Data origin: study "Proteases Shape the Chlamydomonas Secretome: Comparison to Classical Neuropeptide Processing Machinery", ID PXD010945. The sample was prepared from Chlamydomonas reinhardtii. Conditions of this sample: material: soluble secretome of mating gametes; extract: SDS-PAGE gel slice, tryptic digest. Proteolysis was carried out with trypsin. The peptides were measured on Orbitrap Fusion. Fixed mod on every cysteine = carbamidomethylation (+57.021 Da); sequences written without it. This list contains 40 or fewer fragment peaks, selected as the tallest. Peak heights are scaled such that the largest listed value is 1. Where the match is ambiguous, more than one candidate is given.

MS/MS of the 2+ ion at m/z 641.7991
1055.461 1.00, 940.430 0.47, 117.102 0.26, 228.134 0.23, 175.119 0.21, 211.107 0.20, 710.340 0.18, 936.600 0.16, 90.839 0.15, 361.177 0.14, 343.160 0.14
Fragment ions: 175.119 y1, 211.107 b2-NH3, 228.134 b2, 343.160 b3, 361.177 y3, 710.340 y6, 940.430 y8, 1055.461 y9
Proposed peptides:
#1 VQDTEYSVADR - secure, 99%
Modified residues: none
Precursor mass error: -0.0 ppm
Explained intensity: 82%
Protein match: Prolyl endopeptidase (CHLRE_17g697650v5, A0A2K3CNQ9)